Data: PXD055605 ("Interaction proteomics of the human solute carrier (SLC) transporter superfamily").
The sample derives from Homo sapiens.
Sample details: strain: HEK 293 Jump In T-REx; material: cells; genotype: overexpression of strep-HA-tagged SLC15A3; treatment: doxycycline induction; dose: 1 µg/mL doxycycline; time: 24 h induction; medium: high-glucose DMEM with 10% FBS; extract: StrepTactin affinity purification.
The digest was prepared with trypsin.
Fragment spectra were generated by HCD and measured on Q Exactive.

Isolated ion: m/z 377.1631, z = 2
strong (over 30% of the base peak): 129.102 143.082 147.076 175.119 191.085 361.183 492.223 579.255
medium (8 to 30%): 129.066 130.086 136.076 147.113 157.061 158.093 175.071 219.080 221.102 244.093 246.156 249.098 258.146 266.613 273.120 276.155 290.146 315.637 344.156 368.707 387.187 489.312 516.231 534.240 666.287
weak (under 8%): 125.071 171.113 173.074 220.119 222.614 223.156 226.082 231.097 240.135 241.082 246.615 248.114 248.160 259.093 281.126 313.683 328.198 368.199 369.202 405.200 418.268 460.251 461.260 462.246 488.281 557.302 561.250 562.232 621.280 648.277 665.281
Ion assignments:
  175.119 y1
  290.146 y2
  361.183 y3
  492.223 y4
  246.615 y4 2+
  579.255 y5
  666.287 y6
  175.071 b2
  158.093 y1-NH3
  273.120 y2-NH3
  344.156 y3-NH3
  561.250 y5-H2O
  562.232 y5-NH3
  281.126 y5-H2O 2+
  648.277 y6-H2O
  157.061 b2-H2O
  244.093 b3-H2O
  147.076 a2
  191.085 int(SM-CO)
  219.080 int(SM)
Likeliest peptide: SSSMADR
ID confidence: confident
Not ruled out: none
PTMs: none
Formula: C27H48N10O13S
Precursor error: -0.9 ppm
Intensity explained: 50%
Bonds covered: 6 of 6
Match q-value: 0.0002
Species: Homo sapiens
Observed mass: 752.312 Da
Residues whose order the peaks leave open: none